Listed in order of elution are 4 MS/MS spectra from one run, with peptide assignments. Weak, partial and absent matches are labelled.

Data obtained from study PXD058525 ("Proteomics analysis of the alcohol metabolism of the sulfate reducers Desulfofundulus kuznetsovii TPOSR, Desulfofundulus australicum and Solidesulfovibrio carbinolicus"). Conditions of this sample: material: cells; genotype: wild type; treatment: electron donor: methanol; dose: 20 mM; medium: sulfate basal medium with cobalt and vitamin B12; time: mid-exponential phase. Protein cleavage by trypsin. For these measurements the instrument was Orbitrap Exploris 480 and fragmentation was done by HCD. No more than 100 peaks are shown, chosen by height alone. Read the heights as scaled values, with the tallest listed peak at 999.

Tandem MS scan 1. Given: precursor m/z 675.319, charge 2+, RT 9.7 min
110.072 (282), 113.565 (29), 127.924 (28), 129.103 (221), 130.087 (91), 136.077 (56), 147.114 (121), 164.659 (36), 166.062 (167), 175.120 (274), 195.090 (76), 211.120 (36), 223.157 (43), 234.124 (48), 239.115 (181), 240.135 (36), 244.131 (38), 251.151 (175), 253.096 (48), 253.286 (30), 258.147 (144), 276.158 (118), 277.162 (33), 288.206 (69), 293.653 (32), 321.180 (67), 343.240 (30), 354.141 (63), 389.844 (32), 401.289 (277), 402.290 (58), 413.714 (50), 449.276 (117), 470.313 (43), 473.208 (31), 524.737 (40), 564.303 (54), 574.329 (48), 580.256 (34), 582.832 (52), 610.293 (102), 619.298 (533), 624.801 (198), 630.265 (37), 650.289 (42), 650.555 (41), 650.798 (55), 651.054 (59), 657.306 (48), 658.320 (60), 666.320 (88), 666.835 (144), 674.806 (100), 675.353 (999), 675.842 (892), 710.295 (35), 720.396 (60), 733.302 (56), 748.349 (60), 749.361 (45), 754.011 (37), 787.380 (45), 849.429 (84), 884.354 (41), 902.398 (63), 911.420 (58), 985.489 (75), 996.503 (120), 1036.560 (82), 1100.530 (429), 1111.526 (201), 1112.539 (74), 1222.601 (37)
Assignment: no peptide assigned

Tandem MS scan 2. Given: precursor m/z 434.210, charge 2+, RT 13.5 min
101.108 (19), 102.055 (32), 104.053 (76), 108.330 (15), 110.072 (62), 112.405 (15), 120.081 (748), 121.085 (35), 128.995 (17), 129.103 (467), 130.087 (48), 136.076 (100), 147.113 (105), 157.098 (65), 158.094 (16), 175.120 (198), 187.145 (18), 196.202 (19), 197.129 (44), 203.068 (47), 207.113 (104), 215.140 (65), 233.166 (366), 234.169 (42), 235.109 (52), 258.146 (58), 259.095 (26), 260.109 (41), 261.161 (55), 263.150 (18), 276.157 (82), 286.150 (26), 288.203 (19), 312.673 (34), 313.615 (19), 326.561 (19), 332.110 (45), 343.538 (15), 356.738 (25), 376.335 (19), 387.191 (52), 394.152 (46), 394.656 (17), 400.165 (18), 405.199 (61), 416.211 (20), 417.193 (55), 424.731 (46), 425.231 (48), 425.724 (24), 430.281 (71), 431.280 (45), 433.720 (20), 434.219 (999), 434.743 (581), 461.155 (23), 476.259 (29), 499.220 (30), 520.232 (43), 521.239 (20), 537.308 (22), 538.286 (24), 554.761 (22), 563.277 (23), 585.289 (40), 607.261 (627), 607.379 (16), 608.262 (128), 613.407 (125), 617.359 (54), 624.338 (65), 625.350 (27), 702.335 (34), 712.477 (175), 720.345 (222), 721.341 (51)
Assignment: FLSDEEK 0.98
Marked peaks:
120.081,imm(F)
607.261,y(5)
129.103,y(1)-H2O
233.166,a(2)
720.345,y(6)
608.262,y(5) 13C
147.113,y(1)
276.157,y(2)
405.199,y(3)
258.146,y(2)-H2O
261.161,b(2)
387.191,y(3)-H2O
130.087,y(1)-NH3
203.068,internal-SD
332.110,internal-SDE
520.232,y(4)
234.169,a(2) 13C
121.085,imm(F) 13C
702.335,y(6)-H2O
102.055,imm(E)
259.095,internal-EE
461.155,internal-SDEE
521.239,y(4) 13C
101.108,imm(K)

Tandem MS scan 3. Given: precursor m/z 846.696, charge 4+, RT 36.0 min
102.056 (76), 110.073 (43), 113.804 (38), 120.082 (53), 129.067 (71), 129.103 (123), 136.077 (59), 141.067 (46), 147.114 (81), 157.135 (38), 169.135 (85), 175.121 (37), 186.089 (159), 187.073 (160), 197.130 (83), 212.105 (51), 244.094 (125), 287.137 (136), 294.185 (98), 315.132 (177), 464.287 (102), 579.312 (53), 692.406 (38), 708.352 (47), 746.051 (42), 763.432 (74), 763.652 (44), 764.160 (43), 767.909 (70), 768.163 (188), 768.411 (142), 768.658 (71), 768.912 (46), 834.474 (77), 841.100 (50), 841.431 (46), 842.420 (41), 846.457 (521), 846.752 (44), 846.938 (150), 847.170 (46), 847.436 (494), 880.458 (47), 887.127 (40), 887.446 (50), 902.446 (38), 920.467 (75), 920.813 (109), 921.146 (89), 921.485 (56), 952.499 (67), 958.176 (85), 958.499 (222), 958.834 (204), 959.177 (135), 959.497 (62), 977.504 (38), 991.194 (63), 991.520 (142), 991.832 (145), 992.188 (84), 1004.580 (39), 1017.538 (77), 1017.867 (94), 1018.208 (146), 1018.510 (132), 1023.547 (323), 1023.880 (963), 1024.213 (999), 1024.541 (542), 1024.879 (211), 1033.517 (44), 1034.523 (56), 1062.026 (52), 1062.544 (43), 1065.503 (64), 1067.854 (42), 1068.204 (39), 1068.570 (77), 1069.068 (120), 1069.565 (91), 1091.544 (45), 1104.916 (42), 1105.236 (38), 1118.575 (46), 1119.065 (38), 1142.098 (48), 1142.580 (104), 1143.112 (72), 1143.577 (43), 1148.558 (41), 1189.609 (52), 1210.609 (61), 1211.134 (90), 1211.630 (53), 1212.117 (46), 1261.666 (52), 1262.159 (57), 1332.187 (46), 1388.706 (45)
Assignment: no peptide assigned
Several fragments fit a peptide of similar m/z: AGGEPVITHTHFTGTGTRFPNEAGLAAIDGLFK (4+), giving b(2) 129.067, y(1) 147.114, b(3) 186.089, b(4) 315.132, y(4) 464.287, y(5) 579.312, y(7) 763.432, y(8) 834.474, y(10) 1004.580

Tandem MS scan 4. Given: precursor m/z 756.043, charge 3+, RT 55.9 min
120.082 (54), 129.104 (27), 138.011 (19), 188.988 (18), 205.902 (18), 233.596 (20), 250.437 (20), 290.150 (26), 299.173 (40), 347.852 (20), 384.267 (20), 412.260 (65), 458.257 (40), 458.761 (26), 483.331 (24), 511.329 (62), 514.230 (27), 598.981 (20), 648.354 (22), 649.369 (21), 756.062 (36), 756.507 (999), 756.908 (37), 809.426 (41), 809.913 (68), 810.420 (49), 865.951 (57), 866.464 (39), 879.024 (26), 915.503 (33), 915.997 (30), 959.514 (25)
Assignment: unidentified